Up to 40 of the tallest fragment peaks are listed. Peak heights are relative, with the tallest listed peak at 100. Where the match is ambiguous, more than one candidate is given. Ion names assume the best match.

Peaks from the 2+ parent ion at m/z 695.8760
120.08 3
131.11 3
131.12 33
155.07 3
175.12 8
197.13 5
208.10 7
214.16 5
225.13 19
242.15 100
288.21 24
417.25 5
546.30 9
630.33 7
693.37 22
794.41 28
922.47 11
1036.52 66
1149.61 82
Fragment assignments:
mz,ion
175.12,y1
288.21,y2
417.25,y3
546.30,y4
693.37,y5
794.41,y6
922.47,y7
1036.52,y8
1149.61,y9
242.15,b2
630.33,y10-H2O++
225.13,b2-NH3
214.16,a2
120.08,immonium F
Peptide: LQINQTFEELR (prob. 99%)
Mods: none
Elemental formula: C61H99N17O20
Theoretical neutral mass: 1389.7252 Da
Intensity explained: 88%
Measured neutral mass: 1389.737 Da
Order not fixed by the main ion series: L1-Q2

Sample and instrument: Sampled organism(s): Homo sapiens. Fragmentation: HCD.